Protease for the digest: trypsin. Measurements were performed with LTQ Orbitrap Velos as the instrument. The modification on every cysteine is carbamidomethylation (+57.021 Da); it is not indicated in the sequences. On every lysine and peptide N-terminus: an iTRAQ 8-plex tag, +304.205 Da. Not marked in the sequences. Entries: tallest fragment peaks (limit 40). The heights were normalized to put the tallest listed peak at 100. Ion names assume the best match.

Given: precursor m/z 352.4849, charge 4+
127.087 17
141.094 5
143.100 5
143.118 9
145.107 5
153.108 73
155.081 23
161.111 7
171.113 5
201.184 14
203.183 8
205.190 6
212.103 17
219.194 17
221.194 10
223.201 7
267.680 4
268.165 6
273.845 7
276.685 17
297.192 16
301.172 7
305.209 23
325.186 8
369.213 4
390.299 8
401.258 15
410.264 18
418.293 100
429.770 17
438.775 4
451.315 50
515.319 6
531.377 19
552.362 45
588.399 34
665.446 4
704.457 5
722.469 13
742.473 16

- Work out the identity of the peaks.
  451.315 -> y1, 552.362 -> y2, 276.685 -> y2²⁺, 665.446 -> y3, 722.469 -> y4, 410.264 -> y5²⁺, 438.775 -> y6²⁺, 418.293 -> b1, 531.377 -> b2, 588.399 -> b3, 742.473 -> b5, 267.680 -> y2-H2O²⁺, 704.457 -> y4-H2O, 401.258 -> y5-H2O²⁺, 429.770 -> y6-H2O²⁺, 390.299 -> a1, 127.087 -> int. GP-CO, 143.118 -> int. LG-CO, 155.081 -> int. GP, 171.113 -> int. LG, 212.103 -> int. GPG, 268.165 -> int. LGP, 325.186 -> int. LGPG, 369.213 -> int. PGLT, 305.209 -> tag ion

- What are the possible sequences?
  LLGPGLTK (99%)

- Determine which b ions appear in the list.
  b1, b2, b3 and b5.

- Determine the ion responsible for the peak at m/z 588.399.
  The m/z 588.399 peak is b3, meaning the first 3 residues (LLG), charge 1+.